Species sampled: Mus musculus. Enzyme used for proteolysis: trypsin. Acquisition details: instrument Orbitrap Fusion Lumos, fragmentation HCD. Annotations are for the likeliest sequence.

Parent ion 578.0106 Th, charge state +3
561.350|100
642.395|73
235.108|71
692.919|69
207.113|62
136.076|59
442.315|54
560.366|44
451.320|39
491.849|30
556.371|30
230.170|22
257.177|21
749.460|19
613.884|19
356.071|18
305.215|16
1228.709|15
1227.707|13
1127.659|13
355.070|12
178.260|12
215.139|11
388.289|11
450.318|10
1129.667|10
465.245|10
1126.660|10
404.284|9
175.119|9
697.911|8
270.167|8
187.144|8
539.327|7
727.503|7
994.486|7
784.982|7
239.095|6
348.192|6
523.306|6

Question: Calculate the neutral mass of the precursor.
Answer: First m/z − 1.00728, then × 3: 1731.010 Da.

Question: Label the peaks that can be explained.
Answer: y6++ (642.395), b2+ (235.108), y7++ (692.919), a2+ (207.113), imm. Y (136.076), y2++ (442.315), y1+ (451.320), y3++ (491.849), y4++ (556.371), y8++ (749.460), y5++ (613.884), intact tag (305.215), int LT (215.139), int LT-CO (187.144), y9++ (784.982), b3+ (348.192)

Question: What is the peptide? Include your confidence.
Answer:
1) YALTGDEVK[TMTpro]K[TMTpro] | 99%

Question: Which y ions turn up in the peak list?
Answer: y1, y2, y3, y4, y5, y6, y7, y8 and y9.